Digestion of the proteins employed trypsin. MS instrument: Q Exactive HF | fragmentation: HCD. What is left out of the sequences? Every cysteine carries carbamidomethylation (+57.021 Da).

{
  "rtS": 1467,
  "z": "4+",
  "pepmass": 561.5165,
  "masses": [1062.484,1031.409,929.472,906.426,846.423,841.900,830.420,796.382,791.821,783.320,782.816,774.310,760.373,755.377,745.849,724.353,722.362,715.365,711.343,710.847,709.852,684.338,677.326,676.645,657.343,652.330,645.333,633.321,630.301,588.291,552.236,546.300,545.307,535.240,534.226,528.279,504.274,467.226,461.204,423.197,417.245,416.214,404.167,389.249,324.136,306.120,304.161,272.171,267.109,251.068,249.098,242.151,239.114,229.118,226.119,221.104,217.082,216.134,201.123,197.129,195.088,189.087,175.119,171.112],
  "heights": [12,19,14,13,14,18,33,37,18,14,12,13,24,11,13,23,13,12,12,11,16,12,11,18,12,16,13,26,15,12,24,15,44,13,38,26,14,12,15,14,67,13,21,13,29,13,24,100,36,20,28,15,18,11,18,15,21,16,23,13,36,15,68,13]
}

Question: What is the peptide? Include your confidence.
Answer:
1) SKSEEYTDKLEHYEDTIR: very strong, 99%

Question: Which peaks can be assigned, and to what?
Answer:
y1: 175.119
b2: 216.134
y3: 389.249
y7++: 467.226
y4: 504.274
y9++: 588.291
y5: 633.321
y10++: 652.330
y16+++: 676.645
y11++: 709.852
y12++: 760.373
y6: 796.382
y13++: 841.900
y14++: 906.426
y8: 1062.484

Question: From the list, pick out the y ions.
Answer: y1, y3, y4, y5, y6, y7, y8, y9, y10, y11, y12, y13, y14 and y16.

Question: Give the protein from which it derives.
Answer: Uncharacterized protein (pdam_00003622, A0A3M6V0Z0, Pocillopora damicornis), residues 827 to 844 (not unique: other genes encoding it, 1).

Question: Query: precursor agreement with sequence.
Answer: Calculation gives m/z 561.5170, hence an error of -0.9 ppm.

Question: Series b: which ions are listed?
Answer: b2.